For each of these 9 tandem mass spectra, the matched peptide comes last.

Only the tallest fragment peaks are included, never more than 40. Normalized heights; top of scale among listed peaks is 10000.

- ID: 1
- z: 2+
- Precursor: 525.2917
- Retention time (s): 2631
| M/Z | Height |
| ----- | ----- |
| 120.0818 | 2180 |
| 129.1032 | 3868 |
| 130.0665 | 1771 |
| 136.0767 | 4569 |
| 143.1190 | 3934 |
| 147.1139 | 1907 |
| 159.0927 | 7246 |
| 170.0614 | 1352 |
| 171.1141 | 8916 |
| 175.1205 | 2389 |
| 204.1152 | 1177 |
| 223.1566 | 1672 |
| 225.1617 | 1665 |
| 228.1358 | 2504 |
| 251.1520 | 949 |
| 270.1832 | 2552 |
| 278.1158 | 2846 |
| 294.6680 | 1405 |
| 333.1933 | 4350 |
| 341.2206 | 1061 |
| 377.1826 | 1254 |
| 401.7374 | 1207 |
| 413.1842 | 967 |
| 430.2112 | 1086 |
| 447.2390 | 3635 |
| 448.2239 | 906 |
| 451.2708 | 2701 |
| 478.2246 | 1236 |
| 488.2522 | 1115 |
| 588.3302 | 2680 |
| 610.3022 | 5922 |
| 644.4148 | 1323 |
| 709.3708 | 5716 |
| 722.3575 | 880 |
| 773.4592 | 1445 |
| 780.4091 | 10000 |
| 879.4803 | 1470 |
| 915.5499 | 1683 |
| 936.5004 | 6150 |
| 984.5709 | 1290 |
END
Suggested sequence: LGVAVYNWK
Assignment confidence: 0.99
Modified residues: none
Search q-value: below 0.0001
Annotation:
129.1032  y1-H2O+
136.0767  immonium Y
143.1190  a2+
147.1139  y1+
159.0927  immonium W
171.1141  b2+
228.1358  internal GVA
270.1832  b3+
278.1158  internal YN
333.1933  y2+
341.2206  b4+
377.1826  internal VYN
430.2112  y3-NH3+
447.2390  y3+
448.2239  internal AVYN
610.3022  y4+
709.3708  y5+
780.4091  y6+
879.4803  y7+
936.5004  y8+

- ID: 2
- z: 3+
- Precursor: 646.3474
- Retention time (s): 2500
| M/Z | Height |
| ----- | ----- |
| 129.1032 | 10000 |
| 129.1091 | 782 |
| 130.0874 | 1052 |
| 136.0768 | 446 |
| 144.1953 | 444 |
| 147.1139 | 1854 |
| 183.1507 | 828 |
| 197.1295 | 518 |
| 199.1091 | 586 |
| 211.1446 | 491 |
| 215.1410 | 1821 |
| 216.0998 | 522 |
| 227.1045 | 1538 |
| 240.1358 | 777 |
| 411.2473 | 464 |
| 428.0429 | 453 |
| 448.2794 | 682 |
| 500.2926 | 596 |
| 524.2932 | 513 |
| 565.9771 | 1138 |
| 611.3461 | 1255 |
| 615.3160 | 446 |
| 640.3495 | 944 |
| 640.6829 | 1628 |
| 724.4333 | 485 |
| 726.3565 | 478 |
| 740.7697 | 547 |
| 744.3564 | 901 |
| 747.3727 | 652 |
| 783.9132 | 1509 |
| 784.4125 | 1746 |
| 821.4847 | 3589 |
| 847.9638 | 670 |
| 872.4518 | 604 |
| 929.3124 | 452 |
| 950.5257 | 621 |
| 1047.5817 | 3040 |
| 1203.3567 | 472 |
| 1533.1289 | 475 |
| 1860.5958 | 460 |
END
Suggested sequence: ELKFDEKPEPIYSTLK
Assignment confidence: 0.99
Modified residues: none
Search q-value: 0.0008
Annotation:
129.1032  y1-H2O+
130.0874  y1-NH3+
136.0768  immonium Y
147.1139  y1+
183.1507  internal PI-CO
199.1091  internal PE-CO
211.1446  internal PI
215.1410  a2+
227.1045  internal PE
411.2473  y7++
448.2794  y4+
500.2926  b4-H2O+
524.2932  y9++
611.3461  y5+
615.3160  b5-H2O+
640.3495  parent-H2O+++
640.6829  parent-NH3+++
724.4333  y6+
744.3564  b6-H2O+
783.9132  y13++
784.4125  y13++ iso1
821.4847  y7+
847.9638  y14++
872.4518  b7-H2O+
950.5257  y8+
1047.5817  y9+

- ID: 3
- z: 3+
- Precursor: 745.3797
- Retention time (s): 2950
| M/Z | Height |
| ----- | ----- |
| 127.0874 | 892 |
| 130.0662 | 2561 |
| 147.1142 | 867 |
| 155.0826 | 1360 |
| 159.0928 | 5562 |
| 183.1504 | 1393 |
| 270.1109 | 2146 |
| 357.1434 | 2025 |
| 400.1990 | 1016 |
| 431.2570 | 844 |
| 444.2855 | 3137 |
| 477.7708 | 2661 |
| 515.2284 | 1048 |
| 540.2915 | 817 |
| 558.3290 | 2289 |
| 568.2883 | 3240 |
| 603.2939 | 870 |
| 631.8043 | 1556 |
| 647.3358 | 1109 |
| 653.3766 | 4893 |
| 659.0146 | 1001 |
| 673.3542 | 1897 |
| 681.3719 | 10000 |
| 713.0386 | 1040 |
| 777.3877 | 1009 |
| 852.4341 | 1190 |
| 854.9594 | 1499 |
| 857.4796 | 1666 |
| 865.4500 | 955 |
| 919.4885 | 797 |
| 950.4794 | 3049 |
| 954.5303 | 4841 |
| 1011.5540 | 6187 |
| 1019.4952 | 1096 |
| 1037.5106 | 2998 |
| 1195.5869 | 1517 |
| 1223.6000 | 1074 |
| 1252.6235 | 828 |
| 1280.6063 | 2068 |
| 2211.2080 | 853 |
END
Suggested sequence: DRAGPALPGDSWGPLADNPTVK
Assignment confidence: 0.99
Modified residues: none
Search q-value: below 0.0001
Annotation:
127.0874  internal GP-CO
147.1142  y1+
155.0826  internal GP
159.0928  immonium W
270.1109  internal PGD
357.1434  internal PGDS
400.1990  b4+
444.2855  y4+
477.7708  y9++
540.2915  a6+
558.3290  y5+
568.2883  b6+
603.2939  b12-H2O++
631.8043  b13-H2O++
653.3766  a7+
673.3542  y6+
681.3719  b7+
777.3877  y15++
857.4796  y8+
950.4794  b10+
954.5303  y9+
1011.5540  y10+
1019.4952  b11-H2O+
1037.5106  b11+
1195.5869  a12+
1223.6000  b12+
1252.6235  a13+
1280.6063  b13+

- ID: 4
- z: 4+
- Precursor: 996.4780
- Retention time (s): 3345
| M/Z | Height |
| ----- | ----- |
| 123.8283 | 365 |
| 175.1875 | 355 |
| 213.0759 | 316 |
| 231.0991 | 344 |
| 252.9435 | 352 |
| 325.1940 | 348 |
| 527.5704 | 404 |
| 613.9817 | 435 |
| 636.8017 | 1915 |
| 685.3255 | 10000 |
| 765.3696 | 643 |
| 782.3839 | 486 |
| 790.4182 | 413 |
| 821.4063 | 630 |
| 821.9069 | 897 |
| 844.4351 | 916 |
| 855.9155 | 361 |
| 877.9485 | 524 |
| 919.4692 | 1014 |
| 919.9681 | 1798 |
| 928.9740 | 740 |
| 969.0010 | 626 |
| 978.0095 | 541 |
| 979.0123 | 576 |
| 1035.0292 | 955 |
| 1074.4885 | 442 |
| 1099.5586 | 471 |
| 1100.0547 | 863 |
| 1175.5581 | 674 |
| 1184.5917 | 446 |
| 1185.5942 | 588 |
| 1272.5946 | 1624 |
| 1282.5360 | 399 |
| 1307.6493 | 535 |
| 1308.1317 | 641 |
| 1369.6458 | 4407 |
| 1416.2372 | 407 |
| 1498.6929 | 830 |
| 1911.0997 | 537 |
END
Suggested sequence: LFFDKRDNTEFDLLTVNETSVEPPTDDGNSINSPR
Assignment confidence: 0.90
Modified residues: none
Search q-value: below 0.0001
Annotation:
231.0991  internal TE
636.8017  y12++
685.3255  y13++
821.4063  b13++
821.9069  b13++ iso1
844.4351  y8+
877.9485  b14++
919.4692  b15-H2O++
919.9681  b15-NH3++
969.0010  b16-H2O++
978.0095  b16++
1035.0292  b17++
1074.4885  y10+
1099.5586  b18++
1100.0547  b18++ iso1
1184.5917  b20-H2O++
1272.5946  y12+
1307.6493  b22++
1369.6458  y13+
1498.6929  y14+

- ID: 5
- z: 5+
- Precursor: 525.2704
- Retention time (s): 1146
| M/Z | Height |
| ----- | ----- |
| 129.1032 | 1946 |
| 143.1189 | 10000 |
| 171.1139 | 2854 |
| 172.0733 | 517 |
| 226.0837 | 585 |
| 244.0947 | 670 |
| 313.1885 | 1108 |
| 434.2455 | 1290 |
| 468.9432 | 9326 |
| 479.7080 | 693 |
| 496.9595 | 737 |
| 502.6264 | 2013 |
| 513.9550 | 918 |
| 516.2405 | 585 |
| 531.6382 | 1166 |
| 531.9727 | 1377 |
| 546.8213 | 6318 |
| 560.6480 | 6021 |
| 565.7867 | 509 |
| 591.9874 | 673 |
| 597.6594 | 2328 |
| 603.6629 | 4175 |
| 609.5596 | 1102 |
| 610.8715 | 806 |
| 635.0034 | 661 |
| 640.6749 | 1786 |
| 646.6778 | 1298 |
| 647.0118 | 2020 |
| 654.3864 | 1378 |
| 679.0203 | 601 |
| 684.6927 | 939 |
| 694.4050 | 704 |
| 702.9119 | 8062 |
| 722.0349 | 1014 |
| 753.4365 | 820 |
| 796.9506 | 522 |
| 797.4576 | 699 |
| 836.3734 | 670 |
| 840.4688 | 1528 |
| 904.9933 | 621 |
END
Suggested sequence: GLTGNQNEESSTPSKPKPTSRPGPR
Assignment confidence: 0.99
Modified residues: none
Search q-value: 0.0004
Annotation:
143.1189  a2+
171.1139  b2+
172.0733  internal GN
226.0837  internal NE-H2O
244.0947  internal NE
313.1885  internal PSK
434.2455  y8++
468.9432  y13+++
502.6264  y14+++
531.6382  y15+++
531.9727  y15+++ iso1
546.8213  y10++
560.6480  y16+++
603.6629  y17+++
610.8715  y11++
646.6778  y18+++
647.0118  y18+++ iso1
654.3864  y12++
684.6927  y19+++
694.4050  y13-NH3++
702.9119  y13++
753.4365  y14++
796.9506  y15++
797.4576  y15++ iso1
840.4688  y16++
904.9933  y17++

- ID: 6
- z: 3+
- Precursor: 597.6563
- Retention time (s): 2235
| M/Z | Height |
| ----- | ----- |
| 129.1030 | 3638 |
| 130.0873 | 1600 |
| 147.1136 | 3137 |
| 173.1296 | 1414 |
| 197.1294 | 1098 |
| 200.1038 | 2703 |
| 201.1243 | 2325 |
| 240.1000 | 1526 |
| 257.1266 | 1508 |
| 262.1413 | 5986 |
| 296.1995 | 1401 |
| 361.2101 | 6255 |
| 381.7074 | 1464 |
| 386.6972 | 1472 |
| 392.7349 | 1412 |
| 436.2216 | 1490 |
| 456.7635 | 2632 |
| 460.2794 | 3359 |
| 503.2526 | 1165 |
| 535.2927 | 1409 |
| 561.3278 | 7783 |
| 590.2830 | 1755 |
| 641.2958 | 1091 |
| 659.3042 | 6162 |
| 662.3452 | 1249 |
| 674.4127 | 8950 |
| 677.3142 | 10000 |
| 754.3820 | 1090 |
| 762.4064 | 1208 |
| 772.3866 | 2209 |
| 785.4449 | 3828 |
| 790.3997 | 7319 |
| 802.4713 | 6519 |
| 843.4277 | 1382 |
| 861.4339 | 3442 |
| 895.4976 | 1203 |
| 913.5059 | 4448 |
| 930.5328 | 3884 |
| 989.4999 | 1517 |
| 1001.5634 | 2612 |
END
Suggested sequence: TGKTDSSLAQQLTVVDK
Assignment confidence: 0.99
Modified residues: none
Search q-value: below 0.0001
Annotation:
129.1030  y1-H2O+
130.0873  y1-NH3+
147.1136  y1+
173.1296  internal SL-CO
200.1038  internal AQ
201.1243  internal SL
257.1266  internal QQ
262.1413  y2+
361.2101  y3+
386.6972  b8-H2O++
392.7349  y7-H2O++
456.7635  y8-H2O++
460.2794  y4+
503.2526  b5+
561.3278  y5+
590.2830  b6+
659.3042  b7-H2O+
674.4127  y6+
677.3142  b7+
762.4064  a8+
772.3866  b8-H2O+
785.4449  y7-NH3+
790.3997  b8+
802.4713  y7+
843.4277  b9-H2O+
861.4339  b9+
913.5059  y8-NH3+
930.5328  y8+
989.4999  b10+
1001.5634  y9+

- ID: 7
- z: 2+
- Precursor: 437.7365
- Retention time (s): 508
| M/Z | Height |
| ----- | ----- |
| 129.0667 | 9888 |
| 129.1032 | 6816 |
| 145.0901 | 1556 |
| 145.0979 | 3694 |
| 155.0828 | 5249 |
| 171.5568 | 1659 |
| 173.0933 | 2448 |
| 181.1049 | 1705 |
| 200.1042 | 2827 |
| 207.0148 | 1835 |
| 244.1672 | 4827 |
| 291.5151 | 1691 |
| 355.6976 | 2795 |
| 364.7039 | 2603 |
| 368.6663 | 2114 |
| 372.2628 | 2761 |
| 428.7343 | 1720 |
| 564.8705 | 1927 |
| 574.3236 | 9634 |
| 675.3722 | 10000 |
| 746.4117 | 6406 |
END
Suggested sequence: GAATSDKPK
Assignment confidence: 0.99
Modified residues: none
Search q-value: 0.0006
Annotation:
129.0667  b2+
129.1032  y1-H2O+
145.0979  internal AT-CO
155.0828  internal AT-H2O
173.0933  internal AT
200.1042  b3+
244.1672  y2+
364.7039  y7-H2O++
372.2628  y3+
428.7343  parent-H2O++
574.3236  y5+
675.3722  y6+
746.4117  y7+

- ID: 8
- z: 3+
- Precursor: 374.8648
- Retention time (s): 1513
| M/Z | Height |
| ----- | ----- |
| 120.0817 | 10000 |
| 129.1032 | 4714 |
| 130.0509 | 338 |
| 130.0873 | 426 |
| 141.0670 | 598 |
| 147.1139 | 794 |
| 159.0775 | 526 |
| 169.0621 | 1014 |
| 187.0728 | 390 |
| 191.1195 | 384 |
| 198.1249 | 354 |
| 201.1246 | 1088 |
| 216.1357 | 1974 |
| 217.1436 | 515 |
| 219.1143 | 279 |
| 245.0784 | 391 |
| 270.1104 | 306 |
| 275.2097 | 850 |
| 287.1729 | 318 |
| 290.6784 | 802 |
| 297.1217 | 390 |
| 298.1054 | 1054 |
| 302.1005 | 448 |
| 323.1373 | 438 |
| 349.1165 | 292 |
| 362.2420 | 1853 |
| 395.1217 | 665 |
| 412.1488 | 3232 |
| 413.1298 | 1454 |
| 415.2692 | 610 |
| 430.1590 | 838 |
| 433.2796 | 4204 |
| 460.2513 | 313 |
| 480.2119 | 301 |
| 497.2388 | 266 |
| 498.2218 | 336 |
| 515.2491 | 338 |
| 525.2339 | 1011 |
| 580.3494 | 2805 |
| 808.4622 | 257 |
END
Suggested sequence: QGEDIFASKK
Assignment confidence: 0.99
Modified residues: none
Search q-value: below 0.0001
Annotation:
120.0817  immonium F
129.1032  y1-H2O+
130.0873  y1-NH3+
141.0670  internal AS-H2O
147.1139  y1+
159.0775  internal AS
169.0621  b2-NH3+
187.0728  internal GE
191.1195  internal FA-CO
198.1249  internal SK-H2O
216.1357  internal SK
217.1436  y4++
219.1143  internal FA
245.0784  internal ED
275.2097  y2+
287.1729  internal ASK
290.6784  y5++
297.1217  b3-H2O+
298.1054  b3-NH3+
302.1005  internal GED
362.2420  y3+
412.1488  b4-H2O+
413.1298  b4-NH3+
415.2692  y4-H2O+
430.1590  b4+
433.2796  y4+
460.2513  y8-H2O++
525.2339  b5-H2O+
580.3494  y5+
808.4622  y7+

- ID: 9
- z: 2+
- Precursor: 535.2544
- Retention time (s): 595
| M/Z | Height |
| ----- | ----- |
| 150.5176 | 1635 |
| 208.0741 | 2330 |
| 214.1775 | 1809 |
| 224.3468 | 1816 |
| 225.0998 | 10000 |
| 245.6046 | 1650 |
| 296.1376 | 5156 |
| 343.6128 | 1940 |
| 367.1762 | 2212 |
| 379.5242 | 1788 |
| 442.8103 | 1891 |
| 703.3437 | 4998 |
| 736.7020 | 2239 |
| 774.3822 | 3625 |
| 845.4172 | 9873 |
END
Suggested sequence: SHAAPNSTER
Assignment confidence: 0.90
Modified residues: none
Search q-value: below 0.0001
Annotation:
225.0998  b2+
296.1376  b3+
367.1762  b4+
703.3437  y6+
774.3822  y7+
845.4172  y8+

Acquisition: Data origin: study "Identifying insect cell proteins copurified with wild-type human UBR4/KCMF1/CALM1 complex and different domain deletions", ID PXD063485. The sample originates from Trichoplusia ni. Human UBR4/KCMF1/CALM1 E4 ubiquitin ligase complexes (wild type and deletions of the KCMF1 ZZ-DZB domain, the UBR4 BS2 domain or the UBR4 UBL domain) were purified from insect cells. LC-MS identified insect proteins that copurify with the complexes, looking for proteins lost on domain deletion. Digests with three proteases were used to map the native N-termini of the copurified proteins. Each run is a combined search result covering several complex variants. Digestion protease: trypsin. The peptide ions were fragmented by HCD; the mass spectrometer was Orbitrap Exploris 480.